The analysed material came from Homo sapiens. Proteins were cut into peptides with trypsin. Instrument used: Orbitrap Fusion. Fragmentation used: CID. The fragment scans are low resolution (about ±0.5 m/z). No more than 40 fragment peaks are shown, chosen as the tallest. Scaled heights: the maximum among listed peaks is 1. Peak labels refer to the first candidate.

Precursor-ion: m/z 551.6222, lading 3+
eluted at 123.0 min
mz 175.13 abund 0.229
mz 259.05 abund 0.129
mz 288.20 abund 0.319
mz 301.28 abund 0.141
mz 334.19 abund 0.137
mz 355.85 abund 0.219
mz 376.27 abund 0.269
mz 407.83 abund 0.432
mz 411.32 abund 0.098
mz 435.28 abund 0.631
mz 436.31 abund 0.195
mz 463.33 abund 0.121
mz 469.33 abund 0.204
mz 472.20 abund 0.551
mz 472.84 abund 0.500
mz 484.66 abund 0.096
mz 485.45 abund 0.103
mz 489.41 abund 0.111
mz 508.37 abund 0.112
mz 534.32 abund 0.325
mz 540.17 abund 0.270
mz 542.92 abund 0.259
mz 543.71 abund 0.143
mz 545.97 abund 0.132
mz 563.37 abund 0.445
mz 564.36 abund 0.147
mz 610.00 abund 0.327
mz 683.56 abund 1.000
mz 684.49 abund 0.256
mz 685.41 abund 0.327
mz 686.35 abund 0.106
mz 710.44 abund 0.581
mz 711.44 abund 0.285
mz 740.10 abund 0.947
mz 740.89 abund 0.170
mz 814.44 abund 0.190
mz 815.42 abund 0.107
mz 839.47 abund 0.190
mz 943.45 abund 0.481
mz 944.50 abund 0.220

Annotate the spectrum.
| m/z | ion |
|---|---|
| 175.13 | y1 +R |
| 288.20 | y2 +L |
| 435.28 | y3 +F |
| 563.37 | y4 +Q |
| 710.44 | y5 +F |
| 355.85 | y5^2 |
| 839.47 | y6 +E |
| 484.66 | y7^2 +E |
| 301.28 | b1 +[+229.1629]-A |
| 469.33 | b3 +PA |
| 685.41 | b5 +SE |
| 814.44 | b6 +E |
| 407.83 | b6^2 |
| 943.45 | b7 +E |
| 472.20 | b7^2 |
| 610.00 | b9^2 +FQ |
| 683.56 | b10^2 +F |
| 740.10 | b11^2 +L |
| 411.32 | y6-H2O^2 |
| 463.33 | b7-H2O^2 |
| 436.31 | y3 M+1 |
| 564.36 | y4 M+1 |
| 686.35 | b5 M+1 |
| 711.44 | y5 M+1 |
| 815.42 | b6 M+1 |
| 944.50 | b7 M+1 |

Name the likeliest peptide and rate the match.
[+229.1629]-APASEEEFQFLR (confident)

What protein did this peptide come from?
Protein PML (PML, P29590), residues 45 to 56.

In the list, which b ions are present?
b1, b3, b5, b6, b7, b9, b10 and b11.